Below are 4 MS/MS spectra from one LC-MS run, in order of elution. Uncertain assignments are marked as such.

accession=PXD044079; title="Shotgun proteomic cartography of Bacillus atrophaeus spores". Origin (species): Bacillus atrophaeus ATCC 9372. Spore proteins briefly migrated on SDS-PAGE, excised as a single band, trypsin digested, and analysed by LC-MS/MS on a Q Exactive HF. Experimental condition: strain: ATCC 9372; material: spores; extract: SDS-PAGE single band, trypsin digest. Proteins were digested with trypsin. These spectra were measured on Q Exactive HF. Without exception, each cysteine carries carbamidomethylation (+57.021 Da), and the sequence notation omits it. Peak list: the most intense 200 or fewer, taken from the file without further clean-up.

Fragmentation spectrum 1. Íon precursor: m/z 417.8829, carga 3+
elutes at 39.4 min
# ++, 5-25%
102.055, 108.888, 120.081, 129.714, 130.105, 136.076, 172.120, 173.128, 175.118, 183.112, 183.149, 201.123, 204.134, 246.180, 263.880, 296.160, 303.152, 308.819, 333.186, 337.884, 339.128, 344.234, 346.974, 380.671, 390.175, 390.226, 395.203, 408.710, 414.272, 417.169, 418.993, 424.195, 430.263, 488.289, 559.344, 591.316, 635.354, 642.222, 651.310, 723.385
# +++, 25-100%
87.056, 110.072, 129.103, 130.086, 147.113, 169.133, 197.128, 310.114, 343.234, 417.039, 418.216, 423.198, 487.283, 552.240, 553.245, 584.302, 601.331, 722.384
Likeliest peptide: DGHIEVNGSPVK
Confidence: 99%
Matched intensity: 61%; Order not fixed by the main ion series: D1-H3
Interpreted peaks: 147.11: y1 +K | 246.18: y2 +V | 343.23: y3 +P | 172.12: y3 2+ | 430.26: y4 +S | 487.28: y5 +G | 601.33: y6 +N | 310.11: b3 +DGH | 423.20: b4 +I | 552.24: b5 +E | 651.31: b6 +V | 129.10: y1-H2O | 130.09: y1-NH3 | 584.30: y6-NH3 | 395.20: a4 | 169.13: PV-CO internal | 197.13: PV internal | 87.06: imm. N | 102.06: imm. E | 110.07: imm. H | 130.11: y1-H2O 13C | 344.23: y3 13C | 488.29: y5 13C | 553.25: b5 13C

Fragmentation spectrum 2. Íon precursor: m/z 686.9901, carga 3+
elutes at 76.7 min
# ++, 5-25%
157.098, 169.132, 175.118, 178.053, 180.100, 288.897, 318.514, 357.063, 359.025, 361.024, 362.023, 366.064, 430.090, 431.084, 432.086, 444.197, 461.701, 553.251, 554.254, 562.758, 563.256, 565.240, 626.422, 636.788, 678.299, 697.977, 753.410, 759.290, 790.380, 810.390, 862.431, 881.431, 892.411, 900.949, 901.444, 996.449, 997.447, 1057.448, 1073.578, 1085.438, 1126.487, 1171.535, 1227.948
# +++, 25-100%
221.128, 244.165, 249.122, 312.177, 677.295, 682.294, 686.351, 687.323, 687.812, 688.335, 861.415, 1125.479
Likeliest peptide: FENRPMM(+15.99)YIALSYDHR
Confidence: 50%
Also possible: FENRPM(+15.99)MYIALSYDHR (40%)
Interpreted peaks for the first candidate: 175.12: y1 +R | 312.18: y2 +H | 677.30: y5 +SYD | 790.38: y6 +L | 861.42: y7 +A | 461.70: b7 2+ | 1085.44: b8 +Y | 249.12: a2 | 1057.45: a8 | 678.30: y5 13C

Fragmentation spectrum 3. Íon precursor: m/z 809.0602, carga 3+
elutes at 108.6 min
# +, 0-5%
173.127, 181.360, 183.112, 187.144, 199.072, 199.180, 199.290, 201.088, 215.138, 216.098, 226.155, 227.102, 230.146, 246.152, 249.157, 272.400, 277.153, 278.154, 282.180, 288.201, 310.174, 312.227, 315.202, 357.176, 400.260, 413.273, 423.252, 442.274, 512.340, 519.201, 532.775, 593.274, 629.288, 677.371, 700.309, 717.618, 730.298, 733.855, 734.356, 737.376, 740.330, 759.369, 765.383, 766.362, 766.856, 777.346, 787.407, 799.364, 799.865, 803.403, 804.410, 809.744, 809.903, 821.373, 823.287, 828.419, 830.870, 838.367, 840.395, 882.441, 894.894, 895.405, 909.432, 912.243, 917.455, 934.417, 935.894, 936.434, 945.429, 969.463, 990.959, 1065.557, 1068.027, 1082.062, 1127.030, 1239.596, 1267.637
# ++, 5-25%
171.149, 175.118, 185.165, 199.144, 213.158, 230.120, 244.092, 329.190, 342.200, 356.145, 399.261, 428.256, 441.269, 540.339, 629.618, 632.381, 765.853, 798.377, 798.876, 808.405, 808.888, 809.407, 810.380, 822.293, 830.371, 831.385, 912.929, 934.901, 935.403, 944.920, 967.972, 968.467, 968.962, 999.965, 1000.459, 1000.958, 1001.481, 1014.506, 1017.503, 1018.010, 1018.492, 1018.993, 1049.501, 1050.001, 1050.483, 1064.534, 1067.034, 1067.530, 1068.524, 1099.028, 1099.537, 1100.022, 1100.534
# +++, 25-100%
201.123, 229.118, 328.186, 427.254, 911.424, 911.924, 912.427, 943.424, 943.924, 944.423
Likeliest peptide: VEVVIPEEYMGDIM(+15.99)GDITSRR
Confidence: 85%
Also possible: VEVVIPEEYM(+15.99)GDIMGDITSRR (10%)
Matched intensity: 74%; Order not fixed by the main ion series: V1-E2, Y9-D12, I13-D16, I17-R20
Interpreted peaks for the first candidate: 175.12: y1 +R | 632.38: y5 | 532.78: y9 2+ | 765.85: y13 2+ | 830.37: y14 2+ +E | 894.89: y15 2+ +E | 943.42: y16 2+ +P | 999.97: y17 2+ +I | 1049.50: y18 2+ +V | 1099.03: y19 2+ +V | 229.12: b2 +VE | 328.19: b3 +V | 427.25: b4 +V | 540.34: b5 +I | 787.41: y7-NH3 | 733.86: y13-CH4SO 2+ | 798.38: y14-CH4SO 2+ | 821.37: y14-H2O 2+ | 911.42: y16-CH4SO 2+ | 934.42: y16-H2O 2+ | 934.90: y16-NH3 2+ | 990.96: y17-H2O 2+ | 1017.50: y18-CH4SO 2+ | 1067.03: y19-CH4SO 2+ | 310.17: b3-H2O | 201.12: a2 | 399.26: a4 | 512.34: a5 | 171.15: VV-CO internal | 185.17: VI-CO internal | 187.14: IT-CO internal | 199.14: VV internal | 213.16: VI internal | 215.14: IT internal | 227.10: PE internal | 312.23: VVI internal | 356.15: PEE internal | 441.27: EVVI internal | 230.12: b2 13C | 329.19: b3 13C | 428.26: b4 13C | 442.27: EVVI internal 13C | 734.36: y13-CH4SO 2+ 13C | 766.36: y13 2+ 13C | 798.88: y14-CH4SO 2+ 13C | 830.87: y14 2+ 13C | 911.92: y16-CH4SO 2+ 13C | 912.43: y16-CH4SO 2+ 13C2 | 912.93: y16-CH4SO 2+ 13C3 | 935.40: y16-NH3 2+ 13C | 943.92: y16 2+ 13C | 944.42: y16 2+ 13C2 | 944.92: y16 2+ 13C3 | 1000.46: y17 2+ 13C | 1000.96: y17 2+ 13C2 | 1018.01: y18-CH4SO 2+ 13C | 1050.00: y18 2+ 13C | 1067.53: y19-CH4SO 2+ 13C | 1068.03: y19-CH4SO 2+ 13C2 | 1068.52: y19-CH4SO 2+ 13C3 | 1099.54: y19 2+ 13C

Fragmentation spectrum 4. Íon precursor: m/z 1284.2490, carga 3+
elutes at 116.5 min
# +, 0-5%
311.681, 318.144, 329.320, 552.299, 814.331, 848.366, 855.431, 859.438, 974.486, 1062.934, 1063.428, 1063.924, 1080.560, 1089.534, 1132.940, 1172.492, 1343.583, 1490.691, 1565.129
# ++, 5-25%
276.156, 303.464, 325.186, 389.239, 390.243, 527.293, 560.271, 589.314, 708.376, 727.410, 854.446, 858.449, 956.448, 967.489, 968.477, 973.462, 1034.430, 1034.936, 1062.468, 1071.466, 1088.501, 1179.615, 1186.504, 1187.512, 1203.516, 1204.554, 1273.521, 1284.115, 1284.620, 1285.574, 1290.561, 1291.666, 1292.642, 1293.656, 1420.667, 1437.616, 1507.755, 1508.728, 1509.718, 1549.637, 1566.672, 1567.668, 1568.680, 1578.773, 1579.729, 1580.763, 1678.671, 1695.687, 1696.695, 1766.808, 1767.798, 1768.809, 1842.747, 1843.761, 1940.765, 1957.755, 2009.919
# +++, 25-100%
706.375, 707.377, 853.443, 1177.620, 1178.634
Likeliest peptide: QRIESLMDDDSFEEFNQGMASENPLNFPGYLEK
Confidence: 99%
Matched intensity: 73%; Order not fixed by the main ion series: Q1-E4, S5-L6, N16-Q17, S21-E22, P28-G29, E32-K33
Interpreted peaks: 276.16: y2 +EK | 389.24: y3 +L | 552.30: y4 +Y | 706.38: y6 +PG | 853.44: y7 +F | 967.49: y8 +N | 1080.56: y9 +L | 1177.62: y10 +P | 589.31: y10 2+ | 1291.67: y11 +N | 1507.76: y13 +SE | 1578.77: y14 +A | 1766.81: y16 +GM | 527.29: b4 | 727.41: b6 +SL | 858.45: b7 +M | 973.46: b8 +D | 1088.50: b9 +D | 1203.52: b10 +D | 1290.56: b11 +S | 1437.62: b12 +F | 1566.67: b13 +E | 1695.69: b14 +E | 848.37: b14 2+ | 1842.75: b15 +F | 1071.47: b18 2+ +NQG | 1172.49: b20 2+ +MA | 1490.69: y13-NH3 | 956.45: b8-NH3 | 1186.50: b10-NH3 | 1273.52: b11-NH3 | 1549.64: b13-NH3 | 1678.67: b14-NH3 | 1034.43: b17-NH3 2+ | 1062.47: b18-H2O 2+ | 1062.93: b18-NH3 2+ | 318.14: PGY internal | 325.19: NPL internal | 560.27: PGYLE internal | 390.24: y3 13C | 707.38: y6 13C | 708.38: y6 13C2 | 854.45: y7 13C | 1034.94: b17-NH3 2+ 13C | 1063.43: b18-NH3 2+ 13C | 1063.92: b18-NH3 2+ 13C2 | 1187.51: b10-NH3 13C | 1567.67: b13 13C | 1568.68: b13 13C2 | 1696.70: b14 13C | 1767.80: y16 13C | 1768.81: y16 13C2 | 1843.76: b15 13C